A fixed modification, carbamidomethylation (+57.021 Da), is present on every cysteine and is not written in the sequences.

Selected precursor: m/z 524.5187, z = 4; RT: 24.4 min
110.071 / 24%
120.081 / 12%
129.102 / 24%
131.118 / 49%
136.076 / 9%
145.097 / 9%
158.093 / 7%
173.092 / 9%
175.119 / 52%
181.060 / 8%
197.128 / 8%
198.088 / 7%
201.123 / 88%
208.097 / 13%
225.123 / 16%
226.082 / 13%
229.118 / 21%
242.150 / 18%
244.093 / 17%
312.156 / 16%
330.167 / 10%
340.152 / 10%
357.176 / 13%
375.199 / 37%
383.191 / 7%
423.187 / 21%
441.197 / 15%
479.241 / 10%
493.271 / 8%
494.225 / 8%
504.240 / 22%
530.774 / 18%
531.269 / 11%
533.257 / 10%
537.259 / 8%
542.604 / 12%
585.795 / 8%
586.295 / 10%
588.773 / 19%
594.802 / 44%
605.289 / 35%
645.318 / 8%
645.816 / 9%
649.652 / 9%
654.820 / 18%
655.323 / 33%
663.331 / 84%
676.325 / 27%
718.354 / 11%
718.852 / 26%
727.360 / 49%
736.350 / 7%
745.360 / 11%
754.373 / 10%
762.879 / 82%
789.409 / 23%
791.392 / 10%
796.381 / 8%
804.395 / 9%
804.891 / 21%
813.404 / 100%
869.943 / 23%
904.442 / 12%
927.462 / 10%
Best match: LQDLTAQHQRDLATEAER [99%]
Modifications: none
Chemical formula: C86H143N29O32
Calculated mass: 2094.0454 Da
Precursor error: +0.1 ppm
Neutral mass: 2094.046 Da
What each peak is: 110.071 (H immonium); 145.097 (internal TA-CO); 158.093 (y1-NH3); 173.092 (internal TA); 175.119 (y1); 201.123 (internal DL-CO); 225.123 (b2-NH3); 229.118 (internal DL); 242.150 (b2); 244.093 (internal QD); 312.156 (internal DLT-H2O); 330.167 (internal DLT); 340.152 (b3-NH3); 357.176 (b3); 375.199 (y3); 504.240 (y4); 530.774 (y9^2); 542.604 (y14^3); 585.795 (y10-H2O^2); 586.295 (y10-H2O^2 iso1); 594.802 (y10^2); 605.289 (y5); 645.318 (b11-NH3^2); 645.816 (b11-NH3^2 iso1); 654.820 (y11-NH3^2); 663.331 (y11^2); 676.325 (y6); 718.354 (y12-H2O^2); 718.852 (y12-NH3^2); 727.360 (y12^2); 754.373 (y13-NH3^2); 762.879 (y13^2); 789.409 (y7); 804.395 (y14-H2O^2); 804.891 (y14-NH3^2); 813.404 (y14^2); 869.943 (y15^2); 904.442 (y8); 927.462 (y16^2)

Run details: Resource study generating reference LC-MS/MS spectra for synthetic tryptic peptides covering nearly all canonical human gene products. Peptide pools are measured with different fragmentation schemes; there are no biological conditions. Experimental condition: run type: standard. For these spectra the fragmentation method was HCD. These are synthetic peptides, not a digest.